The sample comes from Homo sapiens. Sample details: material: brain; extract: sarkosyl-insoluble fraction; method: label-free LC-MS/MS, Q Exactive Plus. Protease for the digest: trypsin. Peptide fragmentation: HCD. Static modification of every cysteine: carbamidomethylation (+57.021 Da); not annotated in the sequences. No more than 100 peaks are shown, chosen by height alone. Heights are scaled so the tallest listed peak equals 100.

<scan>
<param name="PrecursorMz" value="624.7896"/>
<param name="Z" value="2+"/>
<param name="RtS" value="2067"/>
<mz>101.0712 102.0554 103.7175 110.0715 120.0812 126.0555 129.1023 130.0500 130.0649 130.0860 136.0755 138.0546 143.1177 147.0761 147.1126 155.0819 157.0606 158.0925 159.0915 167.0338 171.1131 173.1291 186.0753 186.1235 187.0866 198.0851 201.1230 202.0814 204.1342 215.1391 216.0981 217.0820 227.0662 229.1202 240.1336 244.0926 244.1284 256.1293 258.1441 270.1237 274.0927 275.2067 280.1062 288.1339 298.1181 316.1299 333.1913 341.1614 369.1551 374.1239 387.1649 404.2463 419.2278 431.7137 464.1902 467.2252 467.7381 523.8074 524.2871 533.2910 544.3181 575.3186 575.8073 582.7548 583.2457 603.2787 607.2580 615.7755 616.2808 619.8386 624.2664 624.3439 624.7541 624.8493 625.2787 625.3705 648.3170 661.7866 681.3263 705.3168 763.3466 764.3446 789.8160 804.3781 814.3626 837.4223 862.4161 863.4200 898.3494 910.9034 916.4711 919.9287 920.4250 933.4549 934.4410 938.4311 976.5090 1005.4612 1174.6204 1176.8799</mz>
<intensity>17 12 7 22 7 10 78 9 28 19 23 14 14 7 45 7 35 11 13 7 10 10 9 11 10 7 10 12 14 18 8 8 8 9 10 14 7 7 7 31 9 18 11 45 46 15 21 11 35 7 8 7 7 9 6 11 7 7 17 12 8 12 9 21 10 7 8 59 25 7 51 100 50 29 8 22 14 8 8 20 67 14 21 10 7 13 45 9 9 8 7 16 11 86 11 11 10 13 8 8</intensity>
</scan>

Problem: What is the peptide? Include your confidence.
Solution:
- EWAVDDEEKK [99%]

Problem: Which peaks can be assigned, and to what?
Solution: 933.4549 y8; 129.1023 y1-H2O; 763.3466 y6; 615.7755 parent-H2O^2+; 298.1181 b2-H2O; 862.4161 y7; 288.1339 a2; 147.1126 y1; 369.1551 b3-H2O; 616.2808 parent-H2O^2+ isotope; 130.0860 y1-NH3; 275.2067 y2; 316.1299 b2; 648.3170 y5; 764.3446 y6 isotope; 159.0915 imm. W; 102.0554 a1; 533.2910 y4; 467.2252 y8^2+; 583.2457 b5-H2O; 431.7137 y7^2+; 863.4200 y7 isotope; 387.1649 b3; 404.2463 y3

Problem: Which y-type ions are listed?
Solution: y1, y2, y3, y4, y5, y6, y7 and y8.

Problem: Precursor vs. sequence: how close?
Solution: m/z calculated: 624.7908. Resulting error: -1.9 ppm.

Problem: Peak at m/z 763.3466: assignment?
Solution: It is y6 at m/z 763.3466: the last 6 residues (DDEEKK), charge 1+.